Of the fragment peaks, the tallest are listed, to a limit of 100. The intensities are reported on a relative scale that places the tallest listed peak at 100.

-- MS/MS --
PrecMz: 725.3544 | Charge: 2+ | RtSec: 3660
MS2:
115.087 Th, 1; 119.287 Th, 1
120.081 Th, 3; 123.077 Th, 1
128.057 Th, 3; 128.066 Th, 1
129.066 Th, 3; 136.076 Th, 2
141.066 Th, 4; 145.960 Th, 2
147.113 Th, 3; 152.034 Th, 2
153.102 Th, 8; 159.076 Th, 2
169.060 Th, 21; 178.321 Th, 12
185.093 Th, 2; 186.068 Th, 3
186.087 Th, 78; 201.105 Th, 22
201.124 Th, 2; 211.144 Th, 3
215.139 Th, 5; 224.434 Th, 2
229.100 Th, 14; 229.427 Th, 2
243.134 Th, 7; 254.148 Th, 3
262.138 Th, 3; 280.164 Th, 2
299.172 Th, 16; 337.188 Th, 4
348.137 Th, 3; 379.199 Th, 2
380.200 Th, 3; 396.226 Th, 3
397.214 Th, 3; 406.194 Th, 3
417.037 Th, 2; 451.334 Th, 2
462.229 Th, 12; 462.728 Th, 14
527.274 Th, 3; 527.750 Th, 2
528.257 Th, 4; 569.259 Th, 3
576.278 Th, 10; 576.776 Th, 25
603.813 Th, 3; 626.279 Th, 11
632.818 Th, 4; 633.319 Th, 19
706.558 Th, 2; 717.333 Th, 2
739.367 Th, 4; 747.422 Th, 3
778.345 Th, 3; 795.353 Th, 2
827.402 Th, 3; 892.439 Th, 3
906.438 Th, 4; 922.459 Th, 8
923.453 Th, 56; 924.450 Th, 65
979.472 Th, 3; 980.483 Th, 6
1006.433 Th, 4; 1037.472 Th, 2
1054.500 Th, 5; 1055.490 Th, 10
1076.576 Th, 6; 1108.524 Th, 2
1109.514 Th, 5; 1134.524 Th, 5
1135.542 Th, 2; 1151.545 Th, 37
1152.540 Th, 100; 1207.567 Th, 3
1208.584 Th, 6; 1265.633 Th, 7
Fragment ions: y1 +K = 147.11, y2 +N(deam) = 262.14, y4 +GS = 406.19, y5 +Y = 569.26, y6 +G = 626.28, y7 +I = 739.37, y9 +PS = 923.45, y9(2+) = 462.23, y10 +M = 1054.50, y10(2+) = 527.75, y11 +P = 1151.55, y11(2+) = 576.28, y12(2+) +L = 632.82, b2 +GQ = 186.09, b3 +L = 299.17, b4 +P = 396.23, b5 +M = 527.27, y9-NH3 = 906.44, y10-NH3 = 1037.47, y11-NH3 = 1134.52, b2-NH3 = 169.06, b4-NH3 = 379.20, internal PS = 185.09, internal PM-CO = 201.11, internal SI = 201.12, internal LP = 211.14, internal PM = 229.10, immonium Y = 136.08, y9(2+) isotope = 462.73, y9 isotope = 924.45
Candidate: GQLPMPSIGYGSN(deam)K
Estimated probability: 98%
Competing matches: none close
Error: -1.9 ppm | Explained intensity: 57% | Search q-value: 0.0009 | Measured neutral mass: 1448.694 Da | Residues whose order the peaks leave open: G1-Q2, P6-S7, G11-S12

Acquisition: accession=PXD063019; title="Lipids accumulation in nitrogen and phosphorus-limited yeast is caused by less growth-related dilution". Species listed for the study: Yarrowia lipolytica and Rhodotorula toruloides. The sample: strain: IFO0880; material: cells; method: label-free data-dependent acquisition, Orbitrap Fusion Lumos. Protease used: trypsin. Peptide fragmentation: HCD.